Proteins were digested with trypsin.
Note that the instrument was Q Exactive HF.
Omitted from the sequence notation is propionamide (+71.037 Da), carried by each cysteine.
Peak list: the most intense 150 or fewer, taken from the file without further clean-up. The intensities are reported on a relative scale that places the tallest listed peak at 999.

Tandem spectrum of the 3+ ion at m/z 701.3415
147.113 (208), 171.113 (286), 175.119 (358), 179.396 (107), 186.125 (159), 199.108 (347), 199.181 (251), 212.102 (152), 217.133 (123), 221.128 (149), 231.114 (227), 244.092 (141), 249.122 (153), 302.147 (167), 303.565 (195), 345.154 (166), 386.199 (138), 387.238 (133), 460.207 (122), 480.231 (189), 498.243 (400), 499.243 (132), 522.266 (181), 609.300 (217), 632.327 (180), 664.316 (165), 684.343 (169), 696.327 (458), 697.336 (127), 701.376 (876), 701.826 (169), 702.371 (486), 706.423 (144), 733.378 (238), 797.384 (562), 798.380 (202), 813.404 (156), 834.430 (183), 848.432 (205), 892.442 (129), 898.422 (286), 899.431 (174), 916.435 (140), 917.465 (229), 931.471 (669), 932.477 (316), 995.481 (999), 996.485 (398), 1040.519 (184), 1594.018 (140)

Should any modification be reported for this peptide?
Yes. On the peptide: oxidation on M18.

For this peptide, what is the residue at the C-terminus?
Arginine, written R.

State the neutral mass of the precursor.
Computed: 2101.003 Da. Method: (m/z − 1.00728) × 3.

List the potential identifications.
FTNPFGLASATPTTSSSM[Oxidation]IR - fairly high, 90%

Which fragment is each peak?
995.481	y9
797.384	y7
696.327	y6
498.243	y9 2+
996.485	y9 13C
175.119	y1
199.108	int TP
898.422	y8
171.113	int GL
733.378	y7-CH4SO
917.465	b9-H2O
231.114	b2-H2O
609.300	y5
848.432	b8
834.430	y8-CH4SO
522.266	y4
899.431	y8 13C
302.147	int PFG
345.154	b3-H2O
664.316	b6
813.404	y16-NH3 2+
249.122	b2
212.102	int NP
221.128	a2
697.336	y6 13C